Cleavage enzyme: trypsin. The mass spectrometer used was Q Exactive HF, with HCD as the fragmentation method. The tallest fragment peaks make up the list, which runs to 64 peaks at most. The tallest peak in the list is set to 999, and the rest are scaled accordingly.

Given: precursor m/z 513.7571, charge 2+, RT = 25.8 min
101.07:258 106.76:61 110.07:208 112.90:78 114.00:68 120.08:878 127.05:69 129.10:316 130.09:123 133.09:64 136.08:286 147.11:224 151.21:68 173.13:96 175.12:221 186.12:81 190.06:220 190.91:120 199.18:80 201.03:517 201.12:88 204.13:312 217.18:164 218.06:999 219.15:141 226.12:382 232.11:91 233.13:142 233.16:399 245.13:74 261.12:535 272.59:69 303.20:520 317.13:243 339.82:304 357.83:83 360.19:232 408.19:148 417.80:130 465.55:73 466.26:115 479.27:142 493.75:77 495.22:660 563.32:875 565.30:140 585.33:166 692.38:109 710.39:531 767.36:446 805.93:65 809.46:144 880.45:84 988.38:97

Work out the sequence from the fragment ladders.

Precursor neutral mass is 1025.500 Da (m/z 513.7571, charge state 2+).

Beginning at water plus a proton (19.018), read the y ions from the C-terminus:
y1 147.11: +128.09 = K
y2 204.13: +57.02 = G
y3 303.20: +99.07 = V
y4 466.26: +163.06 = Y
y5 563.32: +97.06 = P
y6 710.39: +147.07 = F
y7 809.46: +99.07 = V
End of the y ladder to MH+: 217.05 = maybe C(+57.02) + G; order not shown

From the N-terminus, the b series, with one proton (1.007) as its origin:
b2 218.06: +217.05 = maybe C(+57.02) + G; order not shown
b3 317.13: +99.07 = V

Putting the steps together: <217.05>VFPYVGK. This is not a full sequence.

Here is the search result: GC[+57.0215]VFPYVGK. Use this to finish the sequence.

- GC[+57.0215]: calculated 217.052, observed 217.05
Calculated mass 1025.500 Da; observed 1025.500 Da.

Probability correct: 0.99
Ion assignments: imm F (120.08), y1-H2O (129.10), y1-NH3 (130.09), imm Y (136.08), y1 (147.11), y2-H2O (186.12), a2 (190.06), y2 (204.13), b2 (218.06), internal PY-CO (233.13), internal FP (245.13), internal PY (261.12), y3 (303.20), b3 (317.13), internal PYV (360.19), internal FPY (408.19), y4 (466.26), y5 (563.32), y6 (710.39), y7 (809.46)